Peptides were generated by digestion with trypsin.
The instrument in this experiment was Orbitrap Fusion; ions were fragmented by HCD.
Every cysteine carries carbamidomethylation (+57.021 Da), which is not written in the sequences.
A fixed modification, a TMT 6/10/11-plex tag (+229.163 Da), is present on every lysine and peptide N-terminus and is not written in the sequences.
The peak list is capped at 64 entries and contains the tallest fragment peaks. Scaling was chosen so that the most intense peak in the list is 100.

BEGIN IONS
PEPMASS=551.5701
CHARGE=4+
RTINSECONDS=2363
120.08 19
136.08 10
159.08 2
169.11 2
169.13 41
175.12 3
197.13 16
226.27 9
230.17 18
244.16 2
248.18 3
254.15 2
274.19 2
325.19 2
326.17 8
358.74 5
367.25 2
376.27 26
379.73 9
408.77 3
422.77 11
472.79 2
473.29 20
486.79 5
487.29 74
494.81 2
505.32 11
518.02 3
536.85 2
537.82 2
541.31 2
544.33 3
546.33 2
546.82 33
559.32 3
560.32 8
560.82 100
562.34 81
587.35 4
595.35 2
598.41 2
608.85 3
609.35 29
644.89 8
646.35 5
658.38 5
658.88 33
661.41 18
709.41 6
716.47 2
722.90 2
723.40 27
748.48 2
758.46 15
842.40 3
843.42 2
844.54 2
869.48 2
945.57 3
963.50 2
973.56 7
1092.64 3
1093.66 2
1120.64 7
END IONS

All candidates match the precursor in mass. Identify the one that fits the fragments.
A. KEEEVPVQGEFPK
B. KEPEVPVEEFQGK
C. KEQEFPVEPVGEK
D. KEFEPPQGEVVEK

Option: C; peptide: KEQEFPVEPVGEK. For the b and y ions, the match counts are 3 for A, 3 for B, 17 for C and 4 for D.

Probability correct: 99%
Annotation: 560.82: b5++ | 562.34: y3 | 487.29: b4++ | 169.13: int. PV-CO | 658.88: b7++ | 609.35: b6++ | 723.40: b8++ | 376.27: y1 | 120.08: imm(F) | 230.17: intact tag | 661.41: y4 | 197.13: int. PV | 758.46: y5 | 505.32: y2 | 422.77: b3++ | 379.73: y5++ | 326.17: int. PVE | 1120.64: b5 | 973.56: b4 | 358.74: b2++ | 1092.64: a5 | 544.33: y3-H2O | 945.57: a4 | 254.15: int. PVG | 869.48: y6-H2O | 244.16: y2-H2O++ | 716.47: b2 | 844.54: b3